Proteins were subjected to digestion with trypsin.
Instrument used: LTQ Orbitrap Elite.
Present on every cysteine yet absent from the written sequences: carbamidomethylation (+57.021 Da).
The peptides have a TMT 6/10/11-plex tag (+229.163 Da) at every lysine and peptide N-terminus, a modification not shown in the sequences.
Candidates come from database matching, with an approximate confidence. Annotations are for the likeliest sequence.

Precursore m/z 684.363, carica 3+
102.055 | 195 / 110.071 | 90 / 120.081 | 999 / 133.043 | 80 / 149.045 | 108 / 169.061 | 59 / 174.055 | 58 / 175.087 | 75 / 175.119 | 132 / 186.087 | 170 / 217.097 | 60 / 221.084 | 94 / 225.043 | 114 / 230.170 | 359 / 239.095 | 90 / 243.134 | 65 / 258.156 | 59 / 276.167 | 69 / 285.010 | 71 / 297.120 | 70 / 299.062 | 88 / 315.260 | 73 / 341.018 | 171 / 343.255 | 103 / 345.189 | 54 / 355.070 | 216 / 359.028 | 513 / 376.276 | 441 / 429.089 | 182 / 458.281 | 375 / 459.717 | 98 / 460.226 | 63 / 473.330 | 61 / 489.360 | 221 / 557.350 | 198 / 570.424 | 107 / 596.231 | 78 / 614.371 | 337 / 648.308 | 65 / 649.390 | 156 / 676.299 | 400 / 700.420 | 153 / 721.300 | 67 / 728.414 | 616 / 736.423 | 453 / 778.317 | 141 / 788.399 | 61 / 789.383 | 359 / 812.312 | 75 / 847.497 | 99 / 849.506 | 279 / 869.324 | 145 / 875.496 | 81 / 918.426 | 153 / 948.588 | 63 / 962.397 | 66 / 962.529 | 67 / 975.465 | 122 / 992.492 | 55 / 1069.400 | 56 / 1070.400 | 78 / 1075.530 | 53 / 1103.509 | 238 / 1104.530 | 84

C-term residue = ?
K = lysine.

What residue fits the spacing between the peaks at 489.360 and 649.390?
The gap equals 160.030 and corresponds to cysteine (C) with carbamidomethylation, which has a residue mass of 160.031.

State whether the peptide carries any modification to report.
No.

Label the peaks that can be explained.
376.276: y1, 489.360: y2, 649.390: y3, 736.423: y4, 849.506: y5, 460.226: b2, 676.299: b4, 789.383: b5, 918.426: b6, 1103.509: b8, 648.308: a4, 102.055: Imm-E, 133.043: Imm-C(cam), 230.170: intact tag

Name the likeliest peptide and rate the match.
DDSELEGQVISCLK
Confidence: near certain

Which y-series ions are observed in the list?
y1, y2, y3, y4 and y5.

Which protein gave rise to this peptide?
Golgi apparatus protein 1 (Glg1, Q62638), residues 951 to 964.

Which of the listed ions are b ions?
b2, b4, b5, b6 and b8.